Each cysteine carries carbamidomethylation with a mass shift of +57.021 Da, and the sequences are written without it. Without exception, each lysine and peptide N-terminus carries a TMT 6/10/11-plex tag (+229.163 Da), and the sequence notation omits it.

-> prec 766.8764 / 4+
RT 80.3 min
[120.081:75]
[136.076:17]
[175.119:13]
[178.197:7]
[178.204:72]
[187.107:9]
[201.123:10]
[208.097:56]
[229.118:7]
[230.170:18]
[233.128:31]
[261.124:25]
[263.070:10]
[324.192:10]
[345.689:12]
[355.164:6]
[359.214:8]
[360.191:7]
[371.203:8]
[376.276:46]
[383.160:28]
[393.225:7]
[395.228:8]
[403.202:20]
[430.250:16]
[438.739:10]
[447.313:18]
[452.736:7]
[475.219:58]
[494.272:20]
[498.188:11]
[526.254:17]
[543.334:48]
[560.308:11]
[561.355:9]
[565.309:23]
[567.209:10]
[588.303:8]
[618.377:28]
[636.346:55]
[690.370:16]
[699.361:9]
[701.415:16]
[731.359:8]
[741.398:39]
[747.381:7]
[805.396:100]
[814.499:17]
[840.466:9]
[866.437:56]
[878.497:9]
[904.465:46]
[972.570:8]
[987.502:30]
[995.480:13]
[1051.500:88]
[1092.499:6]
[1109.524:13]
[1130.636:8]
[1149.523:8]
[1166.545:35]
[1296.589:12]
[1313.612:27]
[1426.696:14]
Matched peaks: y(1) (175.119); y(3) (393.225); y(4) (494.272); y(5) (565.309); y(6) (636.346); y(8) (866.437); y(9) (995.480); y(10) (1109.524); y(11) (1166.545); y(12) (1313.612); y(13) (1426.696); b(1) (359.214); b(2) (430.250); b(3) (543.334); b(4) (690.370); b(5) (805.396); b(6) (904.465); b(7) (1051.500); y(7)-H2O (747.381); y(10)-NH3 (1092.499); y(11)-NH3 (1149.523); y(12)-NH3 (1296.589); b(5)-CH4SO (741.398); b(6)-CH4SO (840.466); b(7)-CH4SO (987.502); int. DI-CO (201.123); int. DI (229.118); int. PY-CO (233.128); int. PY (261.124); int. M(ox)D (263.070); int. PYV (360.191); int. LM(ox)DV (475.219); int. PYVDI (588.303); imm. F (120.081); imm. Y (136.076); tag ion (230.170)
Ranking:
* EALM(ox)DVM(ox)PYVDILFGNETEAATFAR - 99%
Chemical formula: C133[13C]4H211N30[15N]O44S2
Intensity explained: 67%
Cleavages seen: 18 of 24
Source protein: Adenosine kinase (Adk, P55264)
Position in protein: 224-248
Species: Mus musculus
Neutral mass: 3063.476 Da

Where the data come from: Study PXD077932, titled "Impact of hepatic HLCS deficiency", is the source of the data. Sample origin: Mus musculus. Sample conditions: run type: fraction series; material: liver; genotype: Hlcs floxed; time: 24 h fasted; tmt mix: eGFP-injected control and iCre-injected Hlcs liver knockout; fraction: 3. Cleaved with trypsin. Fragmentation was carried out by HCD, with Orbitrap Fusion Lumos as the instrument.